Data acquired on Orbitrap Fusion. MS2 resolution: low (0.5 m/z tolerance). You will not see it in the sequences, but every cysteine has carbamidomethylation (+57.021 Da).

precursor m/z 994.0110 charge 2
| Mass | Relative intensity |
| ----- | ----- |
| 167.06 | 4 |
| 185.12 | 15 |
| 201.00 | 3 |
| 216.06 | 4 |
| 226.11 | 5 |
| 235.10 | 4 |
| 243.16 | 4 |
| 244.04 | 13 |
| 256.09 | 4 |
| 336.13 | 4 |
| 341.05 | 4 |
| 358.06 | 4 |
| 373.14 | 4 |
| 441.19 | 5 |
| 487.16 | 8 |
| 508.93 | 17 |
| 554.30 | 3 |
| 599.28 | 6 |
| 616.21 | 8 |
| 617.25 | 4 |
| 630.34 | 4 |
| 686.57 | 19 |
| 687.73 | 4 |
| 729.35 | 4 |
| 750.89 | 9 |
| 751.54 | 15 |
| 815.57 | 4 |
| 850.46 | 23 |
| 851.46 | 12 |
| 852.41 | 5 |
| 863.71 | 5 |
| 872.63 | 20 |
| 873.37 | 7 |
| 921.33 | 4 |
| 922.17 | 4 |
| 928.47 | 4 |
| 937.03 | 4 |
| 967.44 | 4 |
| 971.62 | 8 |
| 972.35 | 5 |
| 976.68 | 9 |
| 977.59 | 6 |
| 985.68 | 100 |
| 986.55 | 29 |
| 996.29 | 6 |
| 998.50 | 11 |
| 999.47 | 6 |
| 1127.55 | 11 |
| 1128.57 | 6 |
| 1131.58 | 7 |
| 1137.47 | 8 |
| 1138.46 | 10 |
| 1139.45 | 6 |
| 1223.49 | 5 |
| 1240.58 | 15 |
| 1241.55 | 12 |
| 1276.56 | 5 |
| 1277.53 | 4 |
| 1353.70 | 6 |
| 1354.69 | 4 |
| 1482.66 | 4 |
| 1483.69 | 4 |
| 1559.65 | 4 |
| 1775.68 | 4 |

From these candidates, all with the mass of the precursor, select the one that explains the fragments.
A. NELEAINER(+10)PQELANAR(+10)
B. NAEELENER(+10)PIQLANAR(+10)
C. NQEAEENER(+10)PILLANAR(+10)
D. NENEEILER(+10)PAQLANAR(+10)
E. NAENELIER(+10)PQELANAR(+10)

Option D.

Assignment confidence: firm, 99%
Matched peaks: 167.06 [y1-H2O]; 185.12 [y1]; 216.06 [a2]; 226.11 [b2-H2O]; 244.04 [b2]; 256.09 [y2]; 341.05 [b3-NH3]; 358.06 [b3]; 441.19 [y4]; 487.16 [b4]; 508.93 [y9^2]; 554.30 [y5]; 599.28 [b5-NH3]; 616.21 [b5]; 617.25 [b5 13C]; 686.57 [y12^2]; 729.35 [b6]; 750.89 [y13^2]; 815.57 [y14^2]; 850.46 [y8]; 851.46 [y8 13C]; 872.63 [y15^2]; 937.03 [y16^2]; 998.50 [y9-H2O]; 1127.55 [y10-H2O]; 1137.47 [b9]; 1353.70 [y12-H2O]